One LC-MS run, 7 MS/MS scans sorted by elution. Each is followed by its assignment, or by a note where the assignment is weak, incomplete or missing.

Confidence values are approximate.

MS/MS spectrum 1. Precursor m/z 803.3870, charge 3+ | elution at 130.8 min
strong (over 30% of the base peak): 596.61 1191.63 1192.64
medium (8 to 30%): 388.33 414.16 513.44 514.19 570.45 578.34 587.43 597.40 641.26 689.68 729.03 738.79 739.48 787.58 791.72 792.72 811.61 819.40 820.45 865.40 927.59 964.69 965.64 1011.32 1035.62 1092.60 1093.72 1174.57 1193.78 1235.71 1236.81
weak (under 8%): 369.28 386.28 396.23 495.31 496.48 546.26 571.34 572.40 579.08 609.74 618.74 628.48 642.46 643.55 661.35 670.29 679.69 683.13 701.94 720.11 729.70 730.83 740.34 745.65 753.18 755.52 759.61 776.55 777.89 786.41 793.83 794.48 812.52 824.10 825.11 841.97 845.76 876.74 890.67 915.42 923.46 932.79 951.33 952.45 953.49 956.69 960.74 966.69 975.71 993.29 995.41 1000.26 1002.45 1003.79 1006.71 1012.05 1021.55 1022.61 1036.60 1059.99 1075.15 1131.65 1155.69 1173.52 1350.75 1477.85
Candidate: GETGPP[Oxidation]GPVGSP[Oxidation]GLP[Oxidation]GAIGTDGTP[Oxidation]GAK
Confidence in the match: 25%
Not ruled out: GETGPPGP[Oxidation]VGSP[Oxidation]GLP[Oxidation]GAIGTDGTP[Oxidation]GAK (prob. 10%); other (prob. 65%)
Labelled peaks (first sequence):
y4: 388.33
a5: 414.16
y6: 546.26
y13-18^2+: 578.34
y13^2+: 587.43
y7: 661.35
y16^2+: 729.03
b17^2+: 738.79
y9: 819.40
y9 iso1: 820.45
b10: 865.40
y21^2+: 927.59
b11: 952.45
b23^2+: 1011.32
y13: 1173.52
b14: 1235.71
b14 iso1: 1236.81

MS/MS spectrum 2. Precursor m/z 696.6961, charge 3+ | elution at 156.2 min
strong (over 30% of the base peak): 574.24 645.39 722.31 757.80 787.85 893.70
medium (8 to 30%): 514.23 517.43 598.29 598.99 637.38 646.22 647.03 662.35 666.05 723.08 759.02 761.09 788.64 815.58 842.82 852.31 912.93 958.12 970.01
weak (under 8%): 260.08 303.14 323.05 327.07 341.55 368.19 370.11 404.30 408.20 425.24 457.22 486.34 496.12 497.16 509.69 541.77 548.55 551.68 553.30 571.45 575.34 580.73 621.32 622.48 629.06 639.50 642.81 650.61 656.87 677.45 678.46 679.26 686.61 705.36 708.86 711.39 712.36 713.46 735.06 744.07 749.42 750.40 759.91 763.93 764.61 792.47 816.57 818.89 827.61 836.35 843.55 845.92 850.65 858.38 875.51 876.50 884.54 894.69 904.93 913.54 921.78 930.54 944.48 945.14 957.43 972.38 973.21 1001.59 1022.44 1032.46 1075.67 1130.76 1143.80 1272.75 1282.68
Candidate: GSP[Oxidation]GAQGPPGAP[Oxidation]GPLGIAGITGAR
Confidence in the match: 75%
Not ruled out: other (prob. 25%)
Labelled peaks:
y3: 303.14
b5-18: 368.19
y4: 404.30
b6: 514.23
y5: 517.43
b7-18: 553.30
b7: 571.45
y6: 574.24
y6 iso1: 575.34
y13^2+: 598.29
b15^2+: 637.38
y7: 645.39
y7 iso1: 646.22
y15^2+: 662.35
b16^2+: 666.05
b17^2+: 722.31
b18^2+: 757.80
y18^2+: 787.85
y9: 815.58
y9 iso1: 816.57
b20^2+ or y19-18^2+: 842.82
y19^2+: 852.31
b21^2+: 893.70
b22-18^2+: 912.93

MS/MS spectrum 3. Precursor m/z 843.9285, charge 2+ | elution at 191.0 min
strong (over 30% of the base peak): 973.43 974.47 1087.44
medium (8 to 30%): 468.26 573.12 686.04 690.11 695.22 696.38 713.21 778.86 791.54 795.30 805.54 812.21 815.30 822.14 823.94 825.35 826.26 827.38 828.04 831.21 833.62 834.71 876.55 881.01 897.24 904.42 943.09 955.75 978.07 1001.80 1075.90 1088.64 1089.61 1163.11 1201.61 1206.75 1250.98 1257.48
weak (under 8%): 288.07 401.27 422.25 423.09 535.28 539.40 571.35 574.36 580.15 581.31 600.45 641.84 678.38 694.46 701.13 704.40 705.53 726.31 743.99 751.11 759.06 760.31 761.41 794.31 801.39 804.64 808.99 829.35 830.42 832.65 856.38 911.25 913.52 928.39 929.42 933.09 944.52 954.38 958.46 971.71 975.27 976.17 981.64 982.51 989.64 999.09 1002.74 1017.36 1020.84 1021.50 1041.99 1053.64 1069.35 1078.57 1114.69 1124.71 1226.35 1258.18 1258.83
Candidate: EADLGLNPATMGDIIR as its M+1 isotope
Confidence in the match: 99%
Calculated monoisotopic mass: 1684.8454 Da
Matched intensity: 34%
Residues whose order the peaks leave open: A2-D3, G5-L6, G12-D13, I14-R16
Labelled peaks:
y3: 401.27
b5-18: 468.26
y5: 573.12
y13^2+: 686.04
b7-18: 695.22
b7-18 iso1: 696.38
y6: 704.40
b7: 713.21
y15^2+: 778.86
y7: 805.54
y8: 876.55
y9: 973.43
y9 iso1: 974.47
y10-18: 1069.35
y10: 1087.44
y10 iso1: 1088.64
y12: 1257.48

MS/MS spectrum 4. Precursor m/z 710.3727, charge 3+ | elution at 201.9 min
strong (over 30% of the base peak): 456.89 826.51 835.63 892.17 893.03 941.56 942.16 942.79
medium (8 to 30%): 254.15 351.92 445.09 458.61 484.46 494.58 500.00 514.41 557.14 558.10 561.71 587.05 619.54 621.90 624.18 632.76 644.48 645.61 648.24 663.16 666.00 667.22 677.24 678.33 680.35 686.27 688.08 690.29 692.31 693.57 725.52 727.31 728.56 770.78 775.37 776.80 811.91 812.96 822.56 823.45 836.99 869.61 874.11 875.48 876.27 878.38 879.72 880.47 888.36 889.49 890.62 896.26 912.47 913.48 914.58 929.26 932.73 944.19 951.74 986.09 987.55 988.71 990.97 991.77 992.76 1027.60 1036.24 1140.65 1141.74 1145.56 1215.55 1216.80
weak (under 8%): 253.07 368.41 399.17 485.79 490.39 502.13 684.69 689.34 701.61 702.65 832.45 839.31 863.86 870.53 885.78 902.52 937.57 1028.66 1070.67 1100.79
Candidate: RPDDLQYVLDHMGELVVK as its M+2 isotope
Confidence in the match: 90%
Calculated monoisotopic mass: 2126.0830 Da
Matched intensity: 35%
Residues whose order the peaks leave open: L5-Y7
Labelled peaks:
b2: 254.15
y8^2+: 456.89
y6: 644.48
b13^2+: 770.78
y7: 775.37
y14^2+: 822.56
b14-18^2+: 826.51
b14^2+: 835.63
b7: 888.36
b15^2+: 892.17
y8: 912.47
y8 iso1: 913.48
y16^2+: 937.57
b16^2+: 941.56
y17^2+: 986.09
b8: 987.55
b8 iso1: 988.71
b17^2+: 990.97
y9: 1027.60
y9 iso1: 1028.66
y10: 1140.65
b10: 1215.55

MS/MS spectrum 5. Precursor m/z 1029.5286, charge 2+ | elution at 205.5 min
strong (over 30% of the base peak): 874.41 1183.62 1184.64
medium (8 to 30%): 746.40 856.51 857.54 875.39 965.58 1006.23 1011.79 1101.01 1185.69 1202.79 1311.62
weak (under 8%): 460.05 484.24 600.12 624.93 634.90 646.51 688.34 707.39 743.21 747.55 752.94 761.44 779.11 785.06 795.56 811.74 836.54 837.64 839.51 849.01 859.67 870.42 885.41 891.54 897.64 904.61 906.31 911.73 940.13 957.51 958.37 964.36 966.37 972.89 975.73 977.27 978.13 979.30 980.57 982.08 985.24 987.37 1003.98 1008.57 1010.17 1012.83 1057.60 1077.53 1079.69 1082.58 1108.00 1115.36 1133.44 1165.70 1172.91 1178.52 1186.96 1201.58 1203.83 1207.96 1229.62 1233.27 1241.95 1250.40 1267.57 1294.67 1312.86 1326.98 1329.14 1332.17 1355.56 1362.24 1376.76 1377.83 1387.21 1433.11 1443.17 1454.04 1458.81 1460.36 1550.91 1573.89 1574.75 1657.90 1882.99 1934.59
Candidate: AADLLDFQPETPITEAGLR as its M+1 isotope
Confidence in the match: 99%
Calculated monoisotopic mass: 2056.0477 Da
Matched intensity: 48%
Residues whose order the peaks leave open: A1-L5, P9-E10, P12-L18
Labelled peaks:
b5: 484.24
b7: 746.40
b7 iso1: 747.55
y8-17: 839.51
y8: 856.51
y8 iso1: 857.54
b8: 874.41
b8 iso1: 875.39
y9: 957.51
b10-18: 1082.58
y11-18: 1165.70
y11: 1183.62
y11 iso1: 1184.64
b11: 1201.58
y12-17: 1294.67
y12: 1311.62
y13: 1458.81
y14: 1573.89
b18: 1882.99

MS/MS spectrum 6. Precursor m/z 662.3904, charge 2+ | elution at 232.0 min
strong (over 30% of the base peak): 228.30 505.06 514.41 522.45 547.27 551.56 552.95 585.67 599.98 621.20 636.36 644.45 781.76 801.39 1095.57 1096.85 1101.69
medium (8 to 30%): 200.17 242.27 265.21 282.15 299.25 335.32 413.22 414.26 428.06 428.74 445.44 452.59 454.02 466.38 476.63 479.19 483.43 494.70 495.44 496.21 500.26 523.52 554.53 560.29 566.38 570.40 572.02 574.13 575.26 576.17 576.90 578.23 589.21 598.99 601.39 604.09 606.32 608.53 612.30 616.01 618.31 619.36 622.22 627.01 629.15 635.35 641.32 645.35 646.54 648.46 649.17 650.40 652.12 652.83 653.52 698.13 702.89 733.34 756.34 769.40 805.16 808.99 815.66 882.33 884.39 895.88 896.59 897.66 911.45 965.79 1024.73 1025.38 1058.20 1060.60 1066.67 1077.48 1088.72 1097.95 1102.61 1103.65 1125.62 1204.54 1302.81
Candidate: NIAEFIIYIVK as its M+1 isotope
Confidence in the match: 98%
Calculated monoisotopic mass: 1321.7646 Da
Matched intensity: 20%
Residues whose order the peaks leave open: N1-I2, Y8-I9, V10-K11
Labelled peaks:
a2: 200.17
b2: 228.30
b3-17: 282.15
b3: 299.25
b4: 428.06
y4: 522.45
y4 iso1: 523.52
b5: 575.26
y5: 635.35
parent-18^2+: 652.83
b7: 801.39
y8: 1024.73
b9-17: 1060.60
b9: 1077.48
y9: 1095.57

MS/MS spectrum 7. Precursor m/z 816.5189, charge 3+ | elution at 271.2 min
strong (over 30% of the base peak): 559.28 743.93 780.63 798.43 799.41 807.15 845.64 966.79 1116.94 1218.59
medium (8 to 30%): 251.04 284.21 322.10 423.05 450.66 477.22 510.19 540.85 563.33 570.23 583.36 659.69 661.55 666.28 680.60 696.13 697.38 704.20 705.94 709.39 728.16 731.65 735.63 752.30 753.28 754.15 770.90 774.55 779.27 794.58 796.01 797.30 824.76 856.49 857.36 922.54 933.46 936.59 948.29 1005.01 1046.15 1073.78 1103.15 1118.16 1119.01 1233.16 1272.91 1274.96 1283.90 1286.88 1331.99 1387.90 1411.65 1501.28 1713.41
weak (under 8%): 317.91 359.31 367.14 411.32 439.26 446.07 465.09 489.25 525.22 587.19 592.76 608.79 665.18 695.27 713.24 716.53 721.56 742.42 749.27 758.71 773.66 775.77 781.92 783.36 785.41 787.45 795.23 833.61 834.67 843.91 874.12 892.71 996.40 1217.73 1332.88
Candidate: LVLLLPAADVLLVPANVPPLALPK as its M+1 isotope
Confidence in the match: 85%
Not ruled out: other (prob. 15%)
Calculated monoisotopic mass: 2445.5338 Da
Matched intensity: 23%
Residues whose order the peaks leave open: L1-L4, P6-D9, L12-V13, P14-N16, P18-A21, L22-K24
Labelled peaks:
b4: 439.26
y11^2+: 559.28
y13^2+: 665.18
b13^2+: 666.28
y14^2+: 721.56
y7: 735.63
y15^2+: 770.90
b8-18: 773.66
b16-18^2+: 798.43
b16^2+: 807.15
y8: 834.67
b17^2+: 856.49
y19^2+: 948.29
y20^2+: 1005.01
b21^2+: 1046.15
y11: 1116.94

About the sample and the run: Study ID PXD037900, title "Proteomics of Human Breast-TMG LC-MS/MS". Triton X-100 decellularization, freeze-drying; urea/ProteaseMAX solubilization, DTT/chloroacetamide, trypsin/LysC digestion, C18 SPE cleanup; nanoLC (PepMap C18) on LTQ-Orbitrap Elite, data-dependent MS/MS. Proteolysis was carried out with trypsin. Fragmented using CID. Expect fragment mass errors of up to 0.5 m/z.